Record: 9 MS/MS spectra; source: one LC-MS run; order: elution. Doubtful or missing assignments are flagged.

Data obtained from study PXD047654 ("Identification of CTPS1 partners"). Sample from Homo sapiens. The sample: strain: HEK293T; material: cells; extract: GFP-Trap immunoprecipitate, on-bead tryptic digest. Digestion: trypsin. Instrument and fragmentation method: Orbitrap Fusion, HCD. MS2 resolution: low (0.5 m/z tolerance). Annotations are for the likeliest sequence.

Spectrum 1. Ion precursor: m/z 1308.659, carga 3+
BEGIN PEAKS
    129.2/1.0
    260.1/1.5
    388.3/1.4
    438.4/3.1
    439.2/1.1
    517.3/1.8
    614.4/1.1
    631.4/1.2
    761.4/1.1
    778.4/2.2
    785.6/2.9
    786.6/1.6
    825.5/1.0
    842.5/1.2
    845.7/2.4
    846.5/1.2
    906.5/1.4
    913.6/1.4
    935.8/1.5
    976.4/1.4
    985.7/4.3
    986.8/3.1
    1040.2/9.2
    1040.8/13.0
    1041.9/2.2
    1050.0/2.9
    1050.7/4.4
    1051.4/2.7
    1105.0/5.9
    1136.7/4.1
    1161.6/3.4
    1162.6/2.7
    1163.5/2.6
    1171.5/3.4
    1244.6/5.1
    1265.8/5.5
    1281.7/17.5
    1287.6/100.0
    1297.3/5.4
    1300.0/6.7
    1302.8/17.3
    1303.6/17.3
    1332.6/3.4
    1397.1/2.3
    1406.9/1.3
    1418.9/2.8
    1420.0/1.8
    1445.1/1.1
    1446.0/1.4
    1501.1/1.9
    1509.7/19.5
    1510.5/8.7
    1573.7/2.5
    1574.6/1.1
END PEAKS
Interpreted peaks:
m/z 438.4: y4
m/z 1281.7: y12
m/z 1418.9: y13
m/z 845.7: y15²⁺
m/z 1040.2: y18²⁺
m/z 1161.6: y20²⁺
m/z 1332.6: y23²⁺
m/z 1397.1: y24²⁺
m/z 1509.7: y26²⁺
m/z 1573.7: y27²⁺
m/z 517.3: b4
m/z 631.4: b5
m/z 778.4: b6
m/z 1302.8: prec-H2O³⁺
m/z 439.2: y4 M+1
m/z 1420.0: y13 M+1
First choice: MQQENM[Oxidation]KPQEQLTLEPYERDHAVVVGVYRPPPK at M+1
ID confidence: very likely
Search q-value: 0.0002

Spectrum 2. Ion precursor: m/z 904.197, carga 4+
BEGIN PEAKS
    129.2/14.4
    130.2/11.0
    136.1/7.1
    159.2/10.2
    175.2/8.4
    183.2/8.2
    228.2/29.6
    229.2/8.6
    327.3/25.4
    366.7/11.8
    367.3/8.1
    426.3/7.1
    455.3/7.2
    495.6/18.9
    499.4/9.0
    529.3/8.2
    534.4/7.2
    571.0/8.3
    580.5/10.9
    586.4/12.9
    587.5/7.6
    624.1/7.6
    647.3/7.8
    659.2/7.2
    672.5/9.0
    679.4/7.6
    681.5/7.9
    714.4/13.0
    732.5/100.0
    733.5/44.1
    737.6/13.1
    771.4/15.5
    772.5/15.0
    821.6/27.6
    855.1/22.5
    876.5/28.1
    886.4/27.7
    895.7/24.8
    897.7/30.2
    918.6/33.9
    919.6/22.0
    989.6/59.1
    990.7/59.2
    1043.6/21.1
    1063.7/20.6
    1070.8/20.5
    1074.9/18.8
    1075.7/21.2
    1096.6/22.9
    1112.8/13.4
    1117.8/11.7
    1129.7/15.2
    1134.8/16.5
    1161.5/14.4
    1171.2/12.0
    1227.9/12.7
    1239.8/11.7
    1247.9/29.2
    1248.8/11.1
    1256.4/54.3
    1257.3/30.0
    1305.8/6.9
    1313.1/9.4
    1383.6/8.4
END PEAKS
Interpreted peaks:
m/z 534.4: y4
m/z 732.5: y6
m/z 918.6: y8
m/z 989.6: y9
m/z 580.5: y11²⁺
m/z 1070.8: y19²⁺
m/z 228.2: b2
m/z 327.3: b3
m/z 426.3: b4
m/z 624.1: b11²⁺
m/z 737.6: b13²⁺
m/z 876.5: b15²⁺
m/z 990.7: b17²⁺
m/z 1227.9: b21²⁺
m/z 1256.4: b22²⁺
m/z 1313.1: b23²⁺
m/z 129.2: y1-H2O
m/z 714.4: y19³⁺ or y6-H2O
m/z 1112.8: b19²⁺ or b30³⁺
m/z 136.1: imm. Y
m/z 733.5: y6 M+1
First choice: INVVNNHQAKQNLYDLDEDDDGIASVPTKQMK at M+1
ID confidence: near certain
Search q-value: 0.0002

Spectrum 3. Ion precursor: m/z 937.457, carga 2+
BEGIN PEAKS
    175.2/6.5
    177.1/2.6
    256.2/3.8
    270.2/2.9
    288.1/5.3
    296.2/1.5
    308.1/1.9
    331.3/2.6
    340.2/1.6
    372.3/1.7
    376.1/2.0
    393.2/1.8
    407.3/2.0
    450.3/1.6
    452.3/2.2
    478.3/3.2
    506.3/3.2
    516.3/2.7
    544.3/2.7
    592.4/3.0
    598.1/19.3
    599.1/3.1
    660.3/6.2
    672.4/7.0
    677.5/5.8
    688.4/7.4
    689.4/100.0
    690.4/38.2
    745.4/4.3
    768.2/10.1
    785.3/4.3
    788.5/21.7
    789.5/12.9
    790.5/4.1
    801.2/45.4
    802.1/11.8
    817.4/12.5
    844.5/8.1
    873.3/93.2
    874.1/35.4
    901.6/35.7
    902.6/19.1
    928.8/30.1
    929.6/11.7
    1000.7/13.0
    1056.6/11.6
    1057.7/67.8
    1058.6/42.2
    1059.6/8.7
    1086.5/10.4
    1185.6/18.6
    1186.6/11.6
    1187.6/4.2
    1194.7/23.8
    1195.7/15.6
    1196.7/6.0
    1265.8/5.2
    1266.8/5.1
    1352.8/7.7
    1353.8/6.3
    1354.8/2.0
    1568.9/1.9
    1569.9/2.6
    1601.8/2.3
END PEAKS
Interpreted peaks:
m/z 175.2: y1
m/z 331.3: y3
m/z 478.3: y4
m/z 592.4: y6
m/z 689.4: y7
m/z 788.5: y8
m/z 901.6: y9
m/z 1000.7: y10
m/z 1057.7: y11
m/z 1194.7: y12
m/z 598.1: y12²⁺
m/z 1265.8: y13
m/z 1352.8: y14
m/z 817.4: b5
m/z 1086.5: b8
m/z 1185.6: b9
m/z 801.2: b14²⁺
m/z 256.2: y2-H2O
m/z 672.4: y7-NH3
m/z 928.8: prec-H2O²⁺
m/z 690.4: y7 M+1
m/z 789.5: y8 M+1
m/z 902.6: y9 M+1
m/z 1058.6: y11 M+1
m/z 1186.6: b9 M+1
m/z 1195.7: y12 M+1
m/z 1266.8: y13 M+1
m/z 1353.8: y14 M+1
First choice: LC[Glutathione]SAHGVLVPGGFGVR
ID confidence: very likely
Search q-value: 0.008

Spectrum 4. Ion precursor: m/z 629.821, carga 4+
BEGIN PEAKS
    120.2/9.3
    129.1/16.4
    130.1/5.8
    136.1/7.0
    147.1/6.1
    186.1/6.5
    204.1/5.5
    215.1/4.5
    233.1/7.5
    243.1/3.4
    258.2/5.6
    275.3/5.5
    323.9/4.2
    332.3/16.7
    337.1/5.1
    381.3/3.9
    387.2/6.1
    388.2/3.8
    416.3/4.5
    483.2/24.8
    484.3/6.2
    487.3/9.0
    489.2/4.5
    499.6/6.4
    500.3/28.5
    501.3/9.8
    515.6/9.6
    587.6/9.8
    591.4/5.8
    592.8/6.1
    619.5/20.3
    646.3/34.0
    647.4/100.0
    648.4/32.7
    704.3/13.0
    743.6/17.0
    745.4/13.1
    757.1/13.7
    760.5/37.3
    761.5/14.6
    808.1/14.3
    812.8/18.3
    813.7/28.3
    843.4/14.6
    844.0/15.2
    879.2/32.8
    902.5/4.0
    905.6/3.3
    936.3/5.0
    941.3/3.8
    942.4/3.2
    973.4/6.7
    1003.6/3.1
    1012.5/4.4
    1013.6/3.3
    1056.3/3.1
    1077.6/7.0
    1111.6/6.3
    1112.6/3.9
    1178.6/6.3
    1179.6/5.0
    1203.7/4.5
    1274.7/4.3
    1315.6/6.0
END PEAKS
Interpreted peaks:
m/z 147.1: y1
m/z 275.3: y2
m/z 332.3: y3
m/z 483.2: y4
m/z 646.3: y5
m/z 745.4: y6
m/z 1077.6: y9
m/z 1178.6: y10
m/z 1315.6: y11
m/z 743.6: y13²⁺
m/z 808.1: y14²⁺
m/z 843.4: y15²⁺
m/z 879.2: y16²⁺
m/z 258.2: b2
m/z 387.2: b3
m/z 500.3: b4
m/z 647.4: b5
m/z 760.5: b6
m/z 416.3: b7²⁺
m/z 902.5: b8
m/z 812.8: b15²⁺
m/z 619.5: a5
m/z 129.1: y1-H2O or a1
m/z 120.2: imm. F
m/z 136.1: imm. Y
m/z 484.3: y4 M+1
m/z 501.3: b4 M+1
m/z 648.4: b5 M+1
m/z 761.5: b6 M+1
m/z 1179.6: y10 M+1
First choice: RTELFIAAEGIHTGQFVYC[Trioxidation]GKK
ID confidence: very likely
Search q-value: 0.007

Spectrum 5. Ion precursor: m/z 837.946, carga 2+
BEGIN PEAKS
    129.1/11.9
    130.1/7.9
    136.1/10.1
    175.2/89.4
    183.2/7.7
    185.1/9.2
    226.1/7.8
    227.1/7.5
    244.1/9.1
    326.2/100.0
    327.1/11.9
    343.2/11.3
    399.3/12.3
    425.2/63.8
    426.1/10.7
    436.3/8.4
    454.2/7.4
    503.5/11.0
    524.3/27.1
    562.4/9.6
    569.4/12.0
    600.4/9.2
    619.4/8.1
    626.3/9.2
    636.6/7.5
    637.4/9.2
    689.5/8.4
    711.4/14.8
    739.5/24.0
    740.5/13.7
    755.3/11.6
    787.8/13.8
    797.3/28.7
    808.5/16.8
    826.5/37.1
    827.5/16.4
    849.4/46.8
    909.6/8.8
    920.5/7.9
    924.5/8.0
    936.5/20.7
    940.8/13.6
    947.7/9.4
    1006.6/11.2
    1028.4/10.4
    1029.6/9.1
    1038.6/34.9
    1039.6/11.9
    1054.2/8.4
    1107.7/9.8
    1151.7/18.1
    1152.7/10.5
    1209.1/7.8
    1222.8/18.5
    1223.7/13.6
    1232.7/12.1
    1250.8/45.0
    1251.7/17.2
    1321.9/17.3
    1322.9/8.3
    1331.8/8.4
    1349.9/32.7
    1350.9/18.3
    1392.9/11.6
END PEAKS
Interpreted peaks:
m/z 175.2: y1
m/z 326.2: y2
m/z 425.2: y3
m/z 524.3: y4
m/z 637.4: y5
m/z 849.4: y7
m/z 936.5: y8
m/z 399.3: b3
m/z 569.4: b5
m/z 626.3: b6
m/z 739.5: b7
m/z 826.5: b8
m/z 1038.6: b10
m/z 1151.7: b11
m/z 1250.8: b12
m/z 1349.9: b13
m/z 619.4: y5-H2O
m/z 226.1: b2-NH3
m/z 808.5: b8-H2O
m/z 1232.7: b12-H2O
m/z 1331.8: b13-H2O
m/z 1222.8: a12
m/z 1321.9: a13
m/z 426.1: y3 M+1
m/z 740.5: b7 M+1
m/z 827.5: b8 M+1
m/z 1039.6: b10 M+1
m/z 1152.7: b11 M+1
m/z 1251.7: b12 M+1
m/z 1350.9: b13 M+1
First choice: ELRGLGLSPDLVVC[Trioxidation]R
ID confidence: very likely
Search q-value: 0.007

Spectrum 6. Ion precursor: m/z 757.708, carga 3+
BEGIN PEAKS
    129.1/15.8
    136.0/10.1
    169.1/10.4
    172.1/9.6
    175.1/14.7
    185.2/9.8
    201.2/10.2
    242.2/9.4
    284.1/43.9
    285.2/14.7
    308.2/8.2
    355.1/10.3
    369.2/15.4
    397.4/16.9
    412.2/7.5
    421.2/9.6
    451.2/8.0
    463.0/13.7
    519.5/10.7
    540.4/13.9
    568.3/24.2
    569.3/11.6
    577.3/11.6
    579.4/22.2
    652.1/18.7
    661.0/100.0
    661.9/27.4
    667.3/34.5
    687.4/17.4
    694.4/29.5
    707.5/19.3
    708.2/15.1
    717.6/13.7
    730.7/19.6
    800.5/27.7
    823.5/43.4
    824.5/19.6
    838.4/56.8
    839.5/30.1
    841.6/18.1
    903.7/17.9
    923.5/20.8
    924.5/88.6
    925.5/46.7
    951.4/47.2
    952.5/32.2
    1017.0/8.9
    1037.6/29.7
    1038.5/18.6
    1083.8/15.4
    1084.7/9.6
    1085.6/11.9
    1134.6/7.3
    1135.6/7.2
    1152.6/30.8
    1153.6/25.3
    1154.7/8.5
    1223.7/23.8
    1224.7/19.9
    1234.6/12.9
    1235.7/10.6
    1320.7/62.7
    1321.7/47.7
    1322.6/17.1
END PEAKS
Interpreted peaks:
m/z 175.1: y1
m/z 579.4: y4
m/z 694.4: y5
m/z 823.5: y6
m/z 412.2: y6²⁺
m/z 924.5: y7
m/z 463.0: y7²⁺
m/z 1037.6: y8
m/z 519.5: y8²⁺
m/z 1152.6: y9
m/z 1223.7: y10
m/z 1320.7: y11
m/z 661.0: y11²⁺
m/z 717.6: y12²⁺
m/z 308.2: b2
m/z 421.2: b3
m/z 568.3: b4
m/z 667.3: b5
m/z 838.4: b7
m/z 951.4: b8
m/z 1234.6: b11
m/z 1134.6: y9-H2O
m/z 540.4: a4
m/z 923.5: a8
m/z 569.3: b4 M+1
m/z 824.5: y6 M+1
m/z 839.5: b7 M+1
m/z 925.5: y7 M+1
m/z 952.5: b8 M+1
m/z 1038.5: y8 M+1
m/z 1153.6: y9 M+1
m/z 1224.7: y10 M+1
m/z 1235.7: b11 M+1
m/z 1321.7: y11 M+1
First choice: C[Trioxidation]RLFVGNLPADITEDEFKR
ID confidence: very likely
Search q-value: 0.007

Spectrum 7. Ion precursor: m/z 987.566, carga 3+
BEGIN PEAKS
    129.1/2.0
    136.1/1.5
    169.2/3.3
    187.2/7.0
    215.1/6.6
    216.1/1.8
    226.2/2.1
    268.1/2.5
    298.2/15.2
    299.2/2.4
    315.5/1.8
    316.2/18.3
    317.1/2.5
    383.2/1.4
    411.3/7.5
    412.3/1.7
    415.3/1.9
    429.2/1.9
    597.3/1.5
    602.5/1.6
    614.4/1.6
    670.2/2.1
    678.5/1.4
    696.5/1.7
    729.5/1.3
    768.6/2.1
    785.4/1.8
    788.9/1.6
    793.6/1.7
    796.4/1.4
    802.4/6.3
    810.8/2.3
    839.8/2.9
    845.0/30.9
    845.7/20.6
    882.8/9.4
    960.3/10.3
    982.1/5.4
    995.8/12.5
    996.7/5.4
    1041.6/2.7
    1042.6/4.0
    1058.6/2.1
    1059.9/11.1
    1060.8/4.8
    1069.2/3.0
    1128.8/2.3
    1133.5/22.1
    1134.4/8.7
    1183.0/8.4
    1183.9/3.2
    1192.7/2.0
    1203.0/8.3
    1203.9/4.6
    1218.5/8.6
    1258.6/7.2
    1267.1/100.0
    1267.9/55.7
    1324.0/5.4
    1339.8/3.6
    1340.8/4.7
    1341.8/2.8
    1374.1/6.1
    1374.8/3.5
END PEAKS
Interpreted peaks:
m/z 1128.8: y9
m/z 1340.8: y11
m/z 960.3: y16²⁺
m/z 995.8: y17²⁺
m/z 1059.9: y18²⁺
m/z 1133.5: y19²⁺
m/z 1183.0: y20²⁺
m/z 1218.5: y21²⁺
m/z 1267.1: y22²⁺
m/z 845.0: y22³⁺
m/z 882.8: y23³⁺
m/z 1374.1: y24²⁺
m/z 215.1: b2
m/z 316.2: b3
m/z 429.2: b4
m/z 597.3: b6
m/z 1042.6: b10
m/z 129.1: y1-H2O
m/z 298.2: b3-H2O
m/z 411.3: b4-H2O
m/z 187.2: a2
m/z 412.3: b4-H2O M+1
m/z 1341.8: y11 M+1
First choice: N[Deamidated]VTLPAVFKAPIRPDIVNFVHTNLRK
ID confidence: near certain
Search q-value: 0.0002

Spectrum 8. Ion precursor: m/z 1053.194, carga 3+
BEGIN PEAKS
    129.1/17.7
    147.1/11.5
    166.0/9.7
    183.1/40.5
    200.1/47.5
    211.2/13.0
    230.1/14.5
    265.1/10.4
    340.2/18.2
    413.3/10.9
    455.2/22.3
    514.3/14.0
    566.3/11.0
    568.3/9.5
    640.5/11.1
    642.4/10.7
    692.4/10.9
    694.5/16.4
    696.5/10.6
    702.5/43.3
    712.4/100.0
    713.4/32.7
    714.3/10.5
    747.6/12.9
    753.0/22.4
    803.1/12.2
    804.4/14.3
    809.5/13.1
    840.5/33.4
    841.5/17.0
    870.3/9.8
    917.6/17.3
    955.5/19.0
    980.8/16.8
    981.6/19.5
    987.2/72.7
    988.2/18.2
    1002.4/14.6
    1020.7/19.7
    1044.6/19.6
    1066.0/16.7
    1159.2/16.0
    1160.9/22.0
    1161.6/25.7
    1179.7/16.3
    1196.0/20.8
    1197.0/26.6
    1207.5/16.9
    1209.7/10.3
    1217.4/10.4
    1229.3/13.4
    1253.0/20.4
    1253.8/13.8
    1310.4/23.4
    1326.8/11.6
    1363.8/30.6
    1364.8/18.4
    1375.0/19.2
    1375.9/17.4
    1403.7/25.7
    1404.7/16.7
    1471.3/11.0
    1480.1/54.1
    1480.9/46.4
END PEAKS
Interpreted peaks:
m/z 147.1: y1
m/z 413.3: y3
m/z 514.3: y4
m/z 712.4: y6
m/z 840.5: y7
m/z 955.5: y8
m/z 1207.5: y10
m/z 1403.7: y12
m/z 702.5: y12²⁺
m/z 753.0: y13²⁺
m/z 1160.9: y20²⁺
m/z 1196.0: y21²⁺
m/z 1253.0: y22²⁺
m/z 1310.4: y23²⁺
m/z 1375.0: y24²⁺
m/z 1480.1: y26²⁺
m/z 987.2: y26³⁺
m/z 200.1: b2
m/z 129.1: y1-H2O
m/z 694.5: y6-H2O
m/z 183.1: b2-NH3
m/z 917.6: b17-H2O²⁺
m/z 713.4: y6 M+1
m/z 841.5: y7 M+1
m/z 1404.7: y12 M+1
First choice: AQPLEDLAGLKELFQTPVC[Trioxidation]TDKPTTHEK
ID confidence: very likely
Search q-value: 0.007

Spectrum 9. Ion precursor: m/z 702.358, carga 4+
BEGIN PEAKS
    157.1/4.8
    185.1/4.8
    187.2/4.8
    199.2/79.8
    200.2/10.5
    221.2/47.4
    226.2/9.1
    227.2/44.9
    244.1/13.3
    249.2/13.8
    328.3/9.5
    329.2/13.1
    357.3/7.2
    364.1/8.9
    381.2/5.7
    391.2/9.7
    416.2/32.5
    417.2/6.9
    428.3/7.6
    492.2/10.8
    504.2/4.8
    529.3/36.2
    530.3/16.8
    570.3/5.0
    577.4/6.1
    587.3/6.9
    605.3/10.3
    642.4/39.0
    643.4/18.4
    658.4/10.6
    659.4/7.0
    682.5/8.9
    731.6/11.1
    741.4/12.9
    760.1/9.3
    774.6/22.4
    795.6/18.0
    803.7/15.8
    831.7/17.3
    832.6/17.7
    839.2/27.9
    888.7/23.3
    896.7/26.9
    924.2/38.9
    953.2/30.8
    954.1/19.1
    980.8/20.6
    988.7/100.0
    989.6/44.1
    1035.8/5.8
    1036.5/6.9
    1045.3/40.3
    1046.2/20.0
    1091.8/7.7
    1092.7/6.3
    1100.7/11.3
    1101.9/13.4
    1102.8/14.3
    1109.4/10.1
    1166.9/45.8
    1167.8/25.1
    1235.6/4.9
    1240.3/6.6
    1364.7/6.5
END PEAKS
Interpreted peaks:
m/z 329.2: y3
m/z 416.2: y4
m/z 529.3: y5
m/z 642.4: y6
m/z 741.4: y7
m/z 1364.7: y11
m/z 795.6: y13²⁺
m/z 839.2: y14²⁺
m/z 896.7: y15²⁺
m/z 953.2: y16²⁺
m/z 988.7: y17²⁺
m/z 1045.3: y18²⁺
m/z 1109.4: y19²⁺
m/z 1166.9: y20²⁺
m/z 1240.3: y21²⁺
m/z 227.2: b2
m/z 328.3: b3
m/z 157.1: y1-H2O
m/z 199.2: a2
m/z 417.2: y4 M+1
m/z 530.3: y5 M+1
m/z 643.4: y6 M+1
First choice: ILTFDQLALDSPKGC[Glutathione]GTVLLSGPR
ID confidence: likely